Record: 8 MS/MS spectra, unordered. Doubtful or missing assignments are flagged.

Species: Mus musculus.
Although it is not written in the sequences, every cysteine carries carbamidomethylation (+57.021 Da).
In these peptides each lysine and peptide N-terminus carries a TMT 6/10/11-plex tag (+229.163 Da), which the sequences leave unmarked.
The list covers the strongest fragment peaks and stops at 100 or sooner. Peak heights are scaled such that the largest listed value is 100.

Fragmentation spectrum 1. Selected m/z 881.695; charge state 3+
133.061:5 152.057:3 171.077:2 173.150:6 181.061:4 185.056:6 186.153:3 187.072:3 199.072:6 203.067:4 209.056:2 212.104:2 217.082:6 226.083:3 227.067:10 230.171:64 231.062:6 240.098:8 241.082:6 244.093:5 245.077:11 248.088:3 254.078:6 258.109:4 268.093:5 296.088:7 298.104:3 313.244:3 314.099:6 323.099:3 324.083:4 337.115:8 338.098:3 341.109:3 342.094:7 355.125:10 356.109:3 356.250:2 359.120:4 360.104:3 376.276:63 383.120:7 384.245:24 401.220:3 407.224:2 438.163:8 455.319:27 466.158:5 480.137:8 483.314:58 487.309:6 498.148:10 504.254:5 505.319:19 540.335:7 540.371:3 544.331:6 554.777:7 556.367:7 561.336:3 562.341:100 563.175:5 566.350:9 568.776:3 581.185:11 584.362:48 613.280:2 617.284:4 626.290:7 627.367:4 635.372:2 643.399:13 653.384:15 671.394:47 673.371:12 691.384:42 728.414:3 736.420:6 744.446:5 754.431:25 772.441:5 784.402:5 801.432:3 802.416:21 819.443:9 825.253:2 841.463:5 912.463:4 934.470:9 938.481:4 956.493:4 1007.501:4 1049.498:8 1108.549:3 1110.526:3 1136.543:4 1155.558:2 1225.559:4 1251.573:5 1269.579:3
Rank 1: PGVTSTS[Phospho]DS[Phospho]EDEDDQEGEK - very likely, 95%
Measured neutral mass: 2642.063 Da | Residues whose order the peaks leave open: P1-G2, S7-E12
Fragment assignments: 187.072: int. EG, 203.067: int. DD-CO, 217.082: int. ED-CO, 227.067: int. ED-H2O, 230.171: tag ion, 231.062: int. DD, 240.098: int. QE-H2O, 244.093: int. DQ, 245.077: int. ED, 258.109: int. QE, 342.094: int. DED-H2O, 356.250: a2, 359.120: int. DDQ, 360.104: int. DED, 376.276: y1, 384.245: b2, 401.220: y5-H2O++, 455.319: a3, 483.314: b3, 487.309: y2-H2O, 505.319: y2, 544.331: y3-H2O, 556.367: a4, 562.341: y3, 566.350: b4-H2O, 584.362: b4, 643.399: a5, 653.384: b5-H2O, 671.394: b5, 673.371: y4-H2O, 691.384: y4, 744.446: a6, 754.431: b6-H2O, 772.441: b6, 801.432: y5-H2O, 802.416: y5-NH3, 819.443: y5, 841.463: b7-H3PO4, 934.470: y6, 956.493: b8-H3PO4, 1049.498: y7

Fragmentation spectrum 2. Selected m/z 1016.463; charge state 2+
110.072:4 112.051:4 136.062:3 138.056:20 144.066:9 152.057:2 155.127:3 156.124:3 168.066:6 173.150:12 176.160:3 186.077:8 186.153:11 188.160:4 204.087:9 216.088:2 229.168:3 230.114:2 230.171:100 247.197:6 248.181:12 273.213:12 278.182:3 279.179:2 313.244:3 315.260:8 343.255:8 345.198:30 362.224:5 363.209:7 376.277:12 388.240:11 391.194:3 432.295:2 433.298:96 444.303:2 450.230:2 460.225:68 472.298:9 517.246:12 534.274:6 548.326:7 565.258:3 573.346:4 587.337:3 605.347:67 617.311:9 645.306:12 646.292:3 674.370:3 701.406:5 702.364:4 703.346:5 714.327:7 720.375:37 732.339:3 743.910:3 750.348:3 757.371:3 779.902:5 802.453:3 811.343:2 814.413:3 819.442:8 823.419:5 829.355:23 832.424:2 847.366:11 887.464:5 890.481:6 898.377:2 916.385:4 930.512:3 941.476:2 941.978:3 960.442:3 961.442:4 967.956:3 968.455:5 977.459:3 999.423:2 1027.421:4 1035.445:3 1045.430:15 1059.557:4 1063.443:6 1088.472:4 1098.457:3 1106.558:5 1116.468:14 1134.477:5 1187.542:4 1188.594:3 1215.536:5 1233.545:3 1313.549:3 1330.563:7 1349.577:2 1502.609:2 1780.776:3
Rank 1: DDGQSDS[Phospho]QAVDGDGK - very likely, 90%
Measured neutral mass: 2030.911 Da | Residues whose order the peaks leave open: S7-Q8
Fragment assignments: 230.171: tag ion, 345.198: b1, 376.277: y1, 433.298: y2, 460.225: b2, 517.246: b3, 548.326: y3, 587.337: y4-H2O, 605.347: y4, 617.311: a4, 645.306: b4, 702.364: y5-H2O, 703.346: y5-NH3, 714.327: b5-H2O, 720.375: y5, 732.339: b5, 819.442: y6, 829.355: b6-H2O, 847.366: b6, 890.481: y7, 916.385: b7-H3PO4

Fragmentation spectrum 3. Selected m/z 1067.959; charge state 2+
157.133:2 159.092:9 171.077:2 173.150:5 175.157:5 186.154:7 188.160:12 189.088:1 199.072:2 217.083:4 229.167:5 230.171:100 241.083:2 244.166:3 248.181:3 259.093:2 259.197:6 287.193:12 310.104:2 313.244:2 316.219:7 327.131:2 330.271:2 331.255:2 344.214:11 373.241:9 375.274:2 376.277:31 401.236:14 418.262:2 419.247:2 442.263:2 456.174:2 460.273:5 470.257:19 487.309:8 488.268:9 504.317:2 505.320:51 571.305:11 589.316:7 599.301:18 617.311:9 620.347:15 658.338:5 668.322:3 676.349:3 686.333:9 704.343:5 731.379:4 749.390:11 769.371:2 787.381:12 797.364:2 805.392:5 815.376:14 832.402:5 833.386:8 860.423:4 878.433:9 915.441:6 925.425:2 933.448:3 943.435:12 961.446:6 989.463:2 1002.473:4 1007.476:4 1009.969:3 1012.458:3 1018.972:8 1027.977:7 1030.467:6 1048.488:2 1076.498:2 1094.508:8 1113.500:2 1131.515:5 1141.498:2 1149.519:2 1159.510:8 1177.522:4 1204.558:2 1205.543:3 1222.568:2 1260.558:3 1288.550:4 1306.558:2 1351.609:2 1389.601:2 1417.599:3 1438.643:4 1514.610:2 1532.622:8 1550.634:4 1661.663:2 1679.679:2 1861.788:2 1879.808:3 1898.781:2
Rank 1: GGGSES[Phospho]EQSEEEDEK - likely, 65%; or GGGSESEQS[Phospho]EEEDEK - long shot, 30%
Localization is not certain.
Measured neutral mass: 2133.903 Da
Fragment assignments (first sequence): 189.088: int. SE-CO, 199.072: int. SE-H2O, 217.083: int. SE, 230.171: tag ion, 241.083: int. EE-H2O, 259.093: int. EE, 259.197: a1, 287.193: b1, 316.219: a2, 344.214: b2, 373.241: a3, 376.277: y1, 401.236: b3, 460.273: a4, 470.257: b4-H2O, 487.309: y2-H2O, 488.268: b4, 505.320: y2, 589.316: a5, 599.301: b5-H2O, 617.311: b5, 620.347: y3, 686.333: b6-H3PO4, 731.379: y4-H2O, 749.390: y4, 815.376: b7-H3PO4, 860.423: y5-H2O, 878.433: y5, 943.435: b8-H3PO4, 989.463: y6-H2O, 1007.476: y6, 1018.972: prec-H3PO4++, 1030.467: b9-H3PO4, 1076.498: y7-H2O, 1094.508: y7, 1159.510: b10-H3PO4, 1204.558: y8-H2O, 1205.543: y8-NH3, 1222.568: y8, 1288.550: b11-H3PO4, 1351.609: y9, 1417.599: b12-H3PO4, 1532.622: b13-H3PO4, 1661.663: b14-H3PO4

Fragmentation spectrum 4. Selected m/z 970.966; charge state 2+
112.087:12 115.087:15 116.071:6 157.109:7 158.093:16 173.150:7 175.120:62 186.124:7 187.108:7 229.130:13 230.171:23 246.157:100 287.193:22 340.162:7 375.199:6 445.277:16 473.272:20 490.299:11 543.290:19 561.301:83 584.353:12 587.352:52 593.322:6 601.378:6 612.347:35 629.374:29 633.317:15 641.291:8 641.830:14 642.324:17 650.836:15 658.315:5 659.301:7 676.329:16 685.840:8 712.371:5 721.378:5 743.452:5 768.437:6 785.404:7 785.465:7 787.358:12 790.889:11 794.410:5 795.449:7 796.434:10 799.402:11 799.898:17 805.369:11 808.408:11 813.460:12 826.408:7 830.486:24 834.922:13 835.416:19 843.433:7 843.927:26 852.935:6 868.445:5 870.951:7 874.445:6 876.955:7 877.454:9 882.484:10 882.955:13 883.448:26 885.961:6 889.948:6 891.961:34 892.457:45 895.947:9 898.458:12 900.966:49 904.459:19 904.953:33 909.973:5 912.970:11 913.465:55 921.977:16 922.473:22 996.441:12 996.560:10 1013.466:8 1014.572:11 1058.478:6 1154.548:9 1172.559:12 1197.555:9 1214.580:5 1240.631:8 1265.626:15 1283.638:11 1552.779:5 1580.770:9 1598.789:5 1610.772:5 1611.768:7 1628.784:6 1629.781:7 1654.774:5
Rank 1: GWRPSS[Phospho]REDSVEAR - likely, 80%; or GWRPSSREDS[Phospho]VEAR - long shot, 15%; or GWRPS[Phospho]SREDSVEAR - long shot, 5%
Localization is not certain.
Measured neutral mass: 1939.917 Da
Fragment assignments (first sequence): 112.087: immonium R-NH3, 157.109: y1-H2O, 158.093: y1-NH3, 175.120: y1, 187.108: int. SV, 229.130: y2-NH3, 230.171: tag ion, 246.157: y2, 287.193: b1, 375.199: y3, 445.277: a2, 473.272: b2, 543.290: y5-H2O, 561.301: y5, 601.378: a3, 612.347: b3-NH3, 629.374: b3, 641.830: b9-H3PO4++, 642.324: b9-H3PO4++ M+1, 658.315: y6-H2O, 659.301: y6-NH3, 676.329: y6, 685.840: y12-H3PO4++, 785.465: a5, 787.358: y7-H2O, 795.449: b5-H2O, 796.434: b5-NH3, 799.402: b12-H3PO4++, 799.898: b12-H3PO4++ M+1, 805.369: y7, 813.460: b5, 834.922: b13-H3PO4++, 835.416: b13-H3PO4++ M+1, 882.484: b6-H3PO4, 921.977: prec-H3PO4++, 922.473: prec-H3PO4++ M+1, 1214.580: y11-H3PO4

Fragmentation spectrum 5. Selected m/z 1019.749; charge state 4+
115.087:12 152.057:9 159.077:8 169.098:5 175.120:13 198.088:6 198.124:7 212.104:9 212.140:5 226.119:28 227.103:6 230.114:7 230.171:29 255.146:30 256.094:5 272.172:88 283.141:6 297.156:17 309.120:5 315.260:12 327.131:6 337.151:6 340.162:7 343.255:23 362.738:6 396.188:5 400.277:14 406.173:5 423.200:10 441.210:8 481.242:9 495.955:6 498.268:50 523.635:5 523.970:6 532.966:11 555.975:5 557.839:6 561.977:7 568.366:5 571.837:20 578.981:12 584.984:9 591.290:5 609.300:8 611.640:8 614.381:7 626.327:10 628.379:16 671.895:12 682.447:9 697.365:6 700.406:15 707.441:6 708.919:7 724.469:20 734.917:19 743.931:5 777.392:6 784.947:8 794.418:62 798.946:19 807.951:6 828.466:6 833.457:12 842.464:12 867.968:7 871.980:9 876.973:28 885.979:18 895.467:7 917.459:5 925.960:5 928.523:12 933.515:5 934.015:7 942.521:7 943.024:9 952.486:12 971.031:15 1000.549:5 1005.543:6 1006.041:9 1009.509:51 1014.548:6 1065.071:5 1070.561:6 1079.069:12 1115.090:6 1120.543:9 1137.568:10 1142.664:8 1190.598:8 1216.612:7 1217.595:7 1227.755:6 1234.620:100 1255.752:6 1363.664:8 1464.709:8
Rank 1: LGPARPPSHLSGS[Phospho]QSSLGSEAGTGATEPQGGTPAQPEPR - likely, 65%; or LGPARPPSHLSGSQS[Phospho]SLGSEAGTGATEPQGGTPAQPEPR - long shot, 30%; or LGPARPPSHLSGSQSS[Phospho]LGSEAGTGATEPQGGTPAQPEPR - long shot, 5%
Localization is not certain.
Measured neutral mass: 4074.967 Da
Fragment assignments (first sequence): 159.077: int. GT, 169.098: int. PA, 175.120: y1, 198.124: int. PQ-CO, 212.104: int. AGT-H2O, 226.119: int. PQ, 227.103: int. EP, 230.114: int. AGT, 230.171: tag ion, 255.146: y2-NH3, 272.172: y2, 283.141: int. PQG, 297.156: int. PAQ, 315.260: a1, 340.162: int. PQGG, 343.255: b1, 362.738: b5++, 400.277: b2, 441.210: int. PQGGT, 481.242: y4-NH3, 498.268: y4, 568.366: b4, 571.837: b9++, 609.300: y5-NH3, 626.327: y5, 628.379: b10++, 671.895: b11++, 697.365: y6, 700.406: b12++, 707.441: b5-NH3, 724.469: b5, 734.917: b13-H3PO4++, 777.392: y7-NH3, 794.418: y7, 798.946: b14-H3PO4++, 842.464: b15-H3PO4++, 885.979: b16-H3PO4++, 895.467: y8, 925.960: b16-H2O++, 942.521: b17-H3PO4++, 943.024: b17-H3PO4++ M+1, 952.486: y9, 971.031: b18-H3PO4++, 1009.509: y10, 1014.548: b19-H3PO4++, 1079.069: b20-H3PO4++, 1120.543: y11-NH3, 1137.568: y11, 1142.664: b9, 1216.612: y12-H2O, 1217.595: y12-NH3, 1227.755: a10, 1234.620: y12, 1255.752: b10, 1363.664: y13, 1464.709: y14

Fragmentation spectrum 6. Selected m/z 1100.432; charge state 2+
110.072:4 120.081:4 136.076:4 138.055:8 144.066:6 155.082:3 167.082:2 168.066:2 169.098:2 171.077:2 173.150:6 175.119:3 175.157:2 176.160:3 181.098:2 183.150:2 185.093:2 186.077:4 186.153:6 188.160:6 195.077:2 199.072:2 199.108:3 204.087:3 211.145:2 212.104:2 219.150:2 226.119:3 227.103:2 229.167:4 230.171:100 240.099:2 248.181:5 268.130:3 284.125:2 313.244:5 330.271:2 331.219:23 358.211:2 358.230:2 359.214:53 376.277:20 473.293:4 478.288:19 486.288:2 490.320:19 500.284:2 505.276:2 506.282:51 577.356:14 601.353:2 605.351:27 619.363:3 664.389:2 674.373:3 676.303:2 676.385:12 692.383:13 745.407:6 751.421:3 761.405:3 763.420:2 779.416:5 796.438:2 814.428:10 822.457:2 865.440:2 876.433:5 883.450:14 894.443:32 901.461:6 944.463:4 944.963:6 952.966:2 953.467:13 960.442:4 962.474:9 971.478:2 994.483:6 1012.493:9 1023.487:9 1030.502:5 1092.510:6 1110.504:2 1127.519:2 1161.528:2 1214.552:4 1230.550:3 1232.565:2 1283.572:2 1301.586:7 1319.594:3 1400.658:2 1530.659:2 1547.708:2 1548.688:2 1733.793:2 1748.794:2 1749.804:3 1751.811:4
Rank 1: EFVSSDES[Phospho]S[Phospho]S[Phospho]GENK - near certain, 99%
Measured neutral mass: 2198.849 Da | Residues whose order the peaks leave open: none
Fragment assignments: 120.081: immonium F, 230.171: tag ion, 331.219: a1, 359.214: b1, 376.277: y1, 473.293: y2-NH3, 478.288: a2, 490.320: y2, 506.282: b2, 577.356: a3, 601.353: y3-H2O, 605.351: b3, 619.363: y3, 664.389: a4, 674.373: b4-H2O, 676.385: y4, 692.383: b4, 745.407: y5-H3PO4, 751.421: a5, 761.405: b5-H2O, 779.416: b5, 876.433: b6-H2O, 894.443: b6, 1023.487: b7, 1092.510: b8-H3PO4

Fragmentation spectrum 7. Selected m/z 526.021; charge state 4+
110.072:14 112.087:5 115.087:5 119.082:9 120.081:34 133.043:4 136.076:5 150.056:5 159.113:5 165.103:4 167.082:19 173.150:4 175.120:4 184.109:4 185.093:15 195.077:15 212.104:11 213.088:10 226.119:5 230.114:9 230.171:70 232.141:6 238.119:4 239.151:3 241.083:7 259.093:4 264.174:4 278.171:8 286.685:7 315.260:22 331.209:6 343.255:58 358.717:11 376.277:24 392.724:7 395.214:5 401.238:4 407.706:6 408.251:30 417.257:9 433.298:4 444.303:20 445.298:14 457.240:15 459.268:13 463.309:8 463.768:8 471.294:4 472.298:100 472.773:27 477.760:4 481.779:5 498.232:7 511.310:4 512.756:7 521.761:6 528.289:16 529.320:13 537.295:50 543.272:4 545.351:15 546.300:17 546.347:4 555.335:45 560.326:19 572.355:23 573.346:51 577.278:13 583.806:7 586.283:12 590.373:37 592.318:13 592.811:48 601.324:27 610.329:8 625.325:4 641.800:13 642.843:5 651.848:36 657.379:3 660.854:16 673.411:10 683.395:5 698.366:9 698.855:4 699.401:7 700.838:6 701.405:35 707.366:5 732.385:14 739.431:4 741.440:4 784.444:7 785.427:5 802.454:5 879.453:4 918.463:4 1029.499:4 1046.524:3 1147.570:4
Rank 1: IETQTQEEVRDS[Phospho]K - near certain, 99%
Measured neutral mass: 2100.055 Da | Residues whose order the peaks leave open: R10-D11
Fragment assignments: 112.087: immonium R-NH3, 212.104: int. TQ-H2O, 230.114: int. TQ, 230.171: tag ion, 241.083: int. EE-H2O, 259.093: int. EE, 315.260: a1, 343.255: b1, 358.717: y4-H3PO4++, 376.277: y1, 407.706: y4++, 408.251: y5-H3PO4++, 444.303: a2, 445.298: y2-H3PO4, 457.240: y5++, 472.298: b2, 472.773: y6-H3PO4++, 512.756: y6-H2O++, 521.761: y6++, 537.295: y7-H3PO4++, 543.272: y2, 545.351: a3, 546.347: a3 M+1, 555.335: b3-H2O, 560.326: y3-H3PO4, 573.346: b3, 577.278: y7-H2O++, 586.283: y7++, 601.324: y8-H3PO4++, 641.800: y8-NH3++, 651.848: y9-H3PO4++, 673.411: a4, 683.395: b4-H2O, 700.838: y9++, 701.405: b4, 784.444: b5-H2O, 785.427: b5-NH3, 802.454: b5

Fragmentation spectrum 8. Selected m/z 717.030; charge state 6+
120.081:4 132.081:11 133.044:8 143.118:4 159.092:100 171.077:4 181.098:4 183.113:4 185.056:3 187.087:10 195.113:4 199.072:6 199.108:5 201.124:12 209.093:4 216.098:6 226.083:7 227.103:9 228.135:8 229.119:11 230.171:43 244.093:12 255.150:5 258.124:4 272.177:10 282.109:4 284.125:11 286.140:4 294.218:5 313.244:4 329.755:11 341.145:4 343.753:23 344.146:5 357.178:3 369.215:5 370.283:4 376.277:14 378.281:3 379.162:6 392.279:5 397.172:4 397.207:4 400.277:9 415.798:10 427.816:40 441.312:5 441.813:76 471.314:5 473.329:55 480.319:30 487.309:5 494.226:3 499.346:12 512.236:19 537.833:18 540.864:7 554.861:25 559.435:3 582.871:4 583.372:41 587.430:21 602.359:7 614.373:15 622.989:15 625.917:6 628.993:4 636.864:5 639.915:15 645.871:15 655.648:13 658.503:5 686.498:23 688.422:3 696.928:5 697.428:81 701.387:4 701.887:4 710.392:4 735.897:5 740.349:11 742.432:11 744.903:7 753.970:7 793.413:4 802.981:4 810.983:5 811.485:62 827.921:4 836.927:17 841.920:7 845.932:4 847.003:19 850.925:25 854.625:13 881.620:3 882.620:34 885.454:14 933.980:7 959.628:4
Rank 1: KVPVPEGLDLDAWINEPPS[Phospho]DSES[Phospho]EDEKPK - toss-up, 55%; or KVPVPEGLDLDAWINEPPS[Phospho]DS[Phospho]ESEDEKPK - long shot, 30%; or KVPVPEGLDLDAWINEPPSDS[Phospho]ES[Phospho]EDEKPK - long shot, 10%
Localization is not certain.
Measured neutral mass: 4296.136 Da
Fragment assignments (first sequence): 159.092: immonium W, 195.113: int. PP, 199.108: int. PE-CO, 201.124: int. LD-CO, 209.093: int. PE-H2O, 216.098: int. NE-CO, 226.083: int. NE-H2O, 227.103: int. PE, 228.135: int. IN, 229.119: int. LD, 230.171: tag ion, 244.093: int. NE, 258.124: int. AW, 284.125: int. PEG, 286.140: int. GLD, 294.218: b1++, 341.145: int. NEP, 343.753: b2++, 344.146: int. DLD, 357.178: int. INE, 376.277: y1, 392.279: b3++, 397.207: int. PEGL, 415.798: y3++, 441.813: b4++, 471.314: y4-H2O++, 473.329: y2, 480.319: y4++, 487.309: int. EK, 512.236: int. PEGLD, 537.833: y5++, 554.861: b6++, 559.435: a1, 583.372: b7++, 587.430: b1, 602.359: y6++, 636.864: y7-H3PO4++, 639.915: b8++, 658.503: a2, 686.498: b2, 688.422: b9-H2O++, 697.428: b9++, 701.387: y8-H3PO4++, 701.887: y8-H3PO4++ M+1, 744.903: y9-H3PO4++, 753.970: b10++, 811.485: b11++, 847.003: b12++, 854.625: a4, 882.620: b4, 959.628: y4